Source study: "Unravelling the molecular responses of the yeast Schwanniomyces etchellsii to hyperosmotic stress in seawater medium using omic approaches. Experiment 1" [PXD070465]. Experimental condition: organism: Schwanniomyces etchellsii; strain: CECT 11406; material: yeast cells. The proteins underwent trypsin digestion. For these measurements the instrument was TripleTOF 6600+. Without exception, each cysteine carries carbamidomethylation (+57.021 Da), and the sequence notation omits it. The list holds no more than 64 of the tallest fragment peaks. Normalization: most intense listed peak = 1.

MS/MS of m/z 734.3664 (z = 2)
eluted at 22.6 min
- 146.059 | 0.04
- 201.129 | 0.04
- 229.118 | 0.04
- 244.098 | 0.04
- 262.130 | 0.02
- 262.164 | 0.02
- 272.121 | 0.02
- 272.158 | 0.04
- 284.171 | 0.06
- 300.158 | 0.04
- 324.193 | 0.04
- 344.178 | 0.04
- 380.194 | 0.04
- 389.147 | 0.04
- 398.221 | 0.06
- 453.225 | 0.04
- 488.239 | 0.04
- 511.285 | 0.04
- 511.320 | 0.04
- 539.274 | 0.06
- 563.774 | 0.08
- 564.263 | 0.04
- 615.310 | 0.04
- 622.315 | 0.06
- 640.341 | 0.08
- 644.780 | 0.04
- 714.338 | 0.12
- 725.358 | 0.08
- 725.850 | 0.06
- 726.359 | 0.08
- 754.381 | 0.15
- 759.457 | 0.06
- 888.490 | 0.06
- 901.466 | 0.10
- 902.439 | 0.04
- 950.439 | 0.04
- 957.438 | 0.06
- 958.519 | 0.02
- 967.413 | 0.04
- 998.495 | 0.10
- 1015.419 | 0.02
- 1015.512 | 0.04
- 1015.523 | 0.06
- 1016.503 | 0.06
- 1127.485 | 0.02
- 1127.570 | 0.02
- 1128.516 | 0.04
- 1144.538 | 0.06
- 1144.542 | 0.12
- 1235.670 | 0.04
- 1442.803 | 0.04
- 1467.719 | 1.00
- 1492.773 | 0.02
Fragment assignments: 1467.719: p, 754.381: y6, 714.338: b6, 901.466: y7, 563.774: y9-H2O 2+, 640.341: y5, 725.358: p-H2O 2+, 957.438: b8, 284.171: y2, 398.221: y3, 622.315: y10 2+, 725.850: p-NH3 2+, 1144.538: y9, 324.193: b3, 453.225: b4, 564.263: y9-NH3 2+, 1015.512: y8
Assignment: [-17.0265]-QIVENFNELNHK
Confidence in the match: 0.99
Formula: C65H98N18O21; Theoretical neutral mass: 1466.7154 Da; Intensity explained: 58%; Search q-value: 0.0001; Order not shown by the fragments: Q1-I2, H11-K12